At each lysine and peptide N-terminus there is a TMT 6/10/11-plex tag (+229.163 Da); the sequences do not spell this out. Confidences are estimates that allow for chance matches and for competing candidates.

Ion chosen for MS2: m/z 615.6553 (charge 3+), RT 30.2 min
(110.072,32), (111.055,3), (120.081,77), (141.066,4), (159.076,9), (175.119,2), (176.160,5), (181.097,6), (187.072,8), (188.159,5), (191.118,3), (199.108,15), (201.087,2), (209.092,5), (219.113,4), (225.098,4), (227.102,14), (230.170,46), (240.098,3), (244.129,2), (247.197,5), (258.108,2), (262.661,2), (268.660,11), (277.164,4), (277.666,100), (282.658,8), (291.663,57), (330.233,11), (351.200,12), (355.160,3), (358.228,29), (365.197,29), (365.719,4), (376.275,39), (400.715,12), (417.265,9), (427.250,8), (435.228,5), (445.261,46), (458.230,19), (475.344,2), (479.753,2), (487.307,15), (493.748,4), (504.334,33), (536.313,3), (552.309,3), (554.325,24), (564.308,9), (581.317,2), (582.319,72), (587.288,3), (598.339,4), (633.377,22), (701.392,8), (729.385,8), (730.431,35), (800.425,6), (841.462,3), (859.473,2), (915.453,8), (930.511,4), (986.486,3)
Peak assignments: Imm-H = 110.07, Imm-F = 120.08, internal AN(+0.98)-CO = 159.08, internal AN(+0.98) = 187.07, internal FA-CO = 191.12, internal EP-CO = 199.11, internal AE = 201.09, internal EP-H2O = 209.09, internal FA = 219.11, internal SH = 225.10, internal EP = 227.10, whole tag = 230.17, internal EQ-H2O = 240.10, internal EQ = 258.11, b3-H2O++ = 282.66, b3++ = 291.66, a1 = 330.23, internal PEQ = 355.16, b1 = 358.23, b4++ = 365.20, y4++ = 365.72, y1 = 376.28, b5++ = 400.72, a2 = 417.27, b2-H2O = 427.25, b2 = 445.26, b6++ = 458.23, y2-NH3 = 487.31, b7++ = 493.75, y2 = 504.33, a3 = 554.33, b3-H2O = 564.31, b3 = 582.32, y3 = 633.38, a4 = 701.39, b4 = 729.39, y4 = 730.43, b5 = 800.43, y5-H2O = 841.46, y5 = 859.47, b6 = 915.45, y6 = 930.51, b7 = 986.49
Possible identities:
  QSHFAN(+0.98)AEPEQK: 99%
Chemical formula: C75[13C]8H127N19[15N]2O26; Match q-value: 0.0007; Taxon: Pisum sativum; Precursor neutral mass: 1843.944 Da

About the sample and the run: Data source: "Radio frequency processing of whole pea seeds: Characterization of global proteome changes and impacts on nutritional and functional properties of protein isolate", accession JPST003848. The origin of the sample is Lathyrus oleraceus subsp. oleraceus. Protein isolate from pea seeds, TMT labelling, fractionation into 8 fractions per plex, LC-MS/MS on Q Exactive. Experimental condition: material: seed protein isolate. Protease for the digest: trypsin. Instrument = Q Exactive; fragmentation = HCD.